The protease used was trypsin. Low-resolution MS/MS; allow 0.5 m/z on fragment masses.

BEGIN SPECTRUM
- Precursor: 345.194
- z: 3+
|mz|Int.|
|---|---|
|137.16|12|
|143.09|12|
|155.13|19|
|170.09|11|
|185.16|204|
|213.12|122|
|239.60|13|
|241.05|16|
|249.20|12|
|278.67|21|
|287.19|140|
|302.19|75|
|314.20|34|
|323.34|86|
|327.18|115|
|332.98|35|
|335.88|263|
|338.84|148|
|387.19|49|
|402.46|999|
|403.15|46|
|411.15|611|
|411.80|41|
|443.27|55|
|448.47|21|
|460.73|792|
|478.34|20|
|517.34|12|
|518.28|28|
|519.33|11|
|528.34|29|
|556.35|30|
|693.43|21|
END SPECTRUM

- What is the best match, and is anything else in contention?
  IVQHLEER[+10.0083]
Probability correct: 0.99

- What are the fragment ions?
  185.16 [y1] | 213.12 [b2] | 278.67 [y4²⁺] | 287.19 [b5-H2O²⁺] | 314.20 [y2] | 323.34 [b3-H2O] | 402.46 [y6-H2O²⁺] | 411.15 [y6²⁺] | 443.27 [y3] | 460.73 [y7²⁺] | 478.34 [b4] | 556.35 [y4] | 693.43 [y5]

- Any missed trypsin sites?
  No missed cleavages.